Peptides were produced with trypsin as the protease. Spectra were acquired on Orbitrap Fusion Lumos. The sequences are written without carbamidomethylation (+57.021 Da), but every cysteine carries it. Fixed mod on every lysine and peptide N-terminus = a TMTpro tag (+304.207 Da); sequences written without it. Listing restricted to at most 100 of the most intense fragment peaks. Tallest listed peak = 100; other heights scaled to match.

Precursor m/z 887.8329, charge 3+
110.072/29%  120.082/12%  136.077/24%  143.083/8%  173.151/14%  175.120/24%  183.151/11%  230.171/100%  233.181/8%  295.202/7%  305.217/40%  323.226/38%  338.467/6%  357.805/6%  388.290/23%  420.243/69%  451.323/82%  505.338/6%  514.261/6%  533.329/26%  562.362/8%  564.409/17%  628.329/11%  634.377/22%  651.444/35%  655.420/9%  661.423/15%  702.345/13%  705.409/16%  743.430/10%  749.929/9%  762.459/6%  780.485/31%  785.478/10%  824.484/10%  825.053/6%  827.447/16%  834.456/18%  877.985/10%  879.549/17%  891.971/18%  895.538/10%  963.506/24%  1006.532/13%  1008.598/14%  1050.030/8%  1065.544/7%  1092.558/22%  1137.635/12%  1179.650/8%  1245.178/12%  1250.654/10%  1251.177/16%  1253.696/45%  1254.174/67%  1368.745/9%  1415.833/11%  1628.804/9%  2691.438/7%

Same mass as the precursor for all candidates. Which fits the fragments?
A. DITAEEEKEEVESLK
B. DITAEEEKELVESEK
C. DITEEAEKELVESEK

A, namely DITAEEEKEEVESLK. Count the b and y ions that match: 17 for A, 12 for B and 10 for C.

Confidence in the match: 99%
Fragment matches:
  451.323 y1
  420.243 b1
  305.217 whole tag
  651.444 y3
  780.485 y4
  533.329 b2
  963.506 b6
  634.377 b3
  1092.558 b7
  891.971 b10²⁺
  834.456 b5
  879.549 y5
  564.409 y2
  827.447 b9²⁺
  705.409 b4
  1008.598 y6
  1137.635 y7
  785.478 y8²⁺
  762.459 y4-H2O
  505.338 a2